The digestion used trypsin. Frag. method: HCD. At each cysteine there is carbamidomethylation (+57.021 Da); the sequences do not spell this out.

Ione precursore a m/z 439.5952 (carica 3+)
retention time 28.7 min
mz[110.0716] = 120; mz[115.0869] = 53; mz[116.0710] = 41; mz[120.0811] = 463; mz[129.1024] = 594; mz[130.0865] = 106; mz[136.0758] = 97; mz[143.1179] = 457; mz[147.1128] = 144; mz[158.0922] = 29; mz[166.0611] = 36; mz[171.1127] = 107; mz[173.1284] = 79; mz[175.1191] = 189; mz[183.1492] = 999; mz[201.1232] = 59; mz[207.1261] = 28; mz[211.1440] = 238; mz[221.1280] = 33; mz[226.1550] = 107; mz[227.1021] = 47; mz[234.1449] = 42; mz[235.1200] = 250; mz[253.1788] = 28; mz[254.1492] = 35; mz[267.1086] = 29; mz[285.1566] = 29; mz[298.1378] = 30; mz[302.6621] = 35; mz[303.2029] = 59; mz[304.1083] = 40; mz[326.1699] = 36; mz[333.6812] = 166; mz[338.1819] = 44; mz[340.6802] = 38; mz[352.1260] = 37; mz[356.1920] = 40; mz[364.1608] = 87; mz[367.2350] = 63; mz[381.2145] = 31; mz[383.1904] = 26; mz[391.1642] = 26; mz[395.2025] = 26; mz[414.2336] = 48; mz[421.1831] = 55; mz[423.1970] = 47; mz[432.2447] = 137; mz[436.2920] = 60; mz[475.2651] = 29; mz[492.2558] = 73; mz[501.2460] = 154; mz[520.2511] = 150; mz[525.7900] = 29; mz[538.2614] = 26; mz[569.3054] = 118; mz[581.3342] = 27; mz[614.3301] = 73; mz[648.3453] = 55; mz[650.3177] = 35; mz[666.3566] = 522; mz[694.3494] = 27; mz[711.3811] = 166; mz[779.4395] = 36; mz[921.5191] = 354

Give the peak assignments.
175.12 [y_1 +R], 338.18 [y_2 +Y], 501.25 [y_3 +Y], 614.33 [y_4 +L], 711.38 [y_5 +P], 356.19 [y_5 2+], 921.52 [y_7 +PL], 171.11 [b_2 +AV], 158.09 [y_1-NH3], 694.35 [y_5-NH3], 143.12 [a_2], 436.29 [int. PKPL], 136.08 [imm Y]

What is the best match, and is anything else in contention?
* AVPKPLPLYYR (0.99)